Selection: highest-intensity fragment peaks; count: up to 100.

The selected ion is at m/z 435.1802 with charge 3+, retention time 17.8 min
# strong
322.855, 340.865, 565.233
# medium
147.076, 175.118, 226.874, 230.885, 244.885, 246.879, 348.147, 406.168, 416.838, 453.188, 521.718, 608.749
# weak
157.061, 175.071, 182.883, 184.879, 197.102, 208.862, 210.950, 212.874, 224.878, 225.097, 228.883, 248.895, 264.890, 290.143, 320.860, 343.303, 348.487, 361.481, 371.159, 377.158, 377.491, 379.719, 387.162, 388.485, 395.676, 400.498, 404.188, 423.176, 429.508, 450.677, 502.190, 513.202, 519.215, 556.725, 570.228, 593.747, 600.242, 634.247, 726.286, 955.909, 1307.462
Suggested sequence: SSSHDRDDNDR
Certainty: high
Modified residues: none; Error: +0.2 ppm; Backbone bonds with an ion: 10 of 10; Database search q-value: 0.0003; Residues whose order the peaks leave open: none
Explained peaks:
147.08 → a2
157.06 → b2-H2O
175.07 → b2
175.12 → y1
290.14 → y2
348.15 → y8^3
377.16 → y9^3
377.49 → y9^3 isotope
387.16 → y3-NH3
395.68 → y6^2
404.19 → y3
406.17 → y10^3
429.51 → precursor-NH3^3
450.68 → b8^2
453.19 → y7^2
502.19 → y4-NH3
513.20 → y8-NH3^2
519.22 → y4
521.72 → y8^2
556.73 → y9-NH3^2
565.23 → y9^2
600.24 → y10-NH3^2
608.75 → y10^2
634.25 → y5

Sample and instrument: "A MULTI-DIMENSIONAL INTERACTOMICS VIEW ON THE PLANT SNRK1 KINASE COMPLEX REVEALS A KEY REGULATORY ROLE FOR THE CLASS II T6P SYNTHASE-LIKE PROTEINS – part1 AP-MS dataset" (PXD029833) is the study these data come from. Sample source (organism): Arabidopsis thaliana. Digestion was done with trypsin.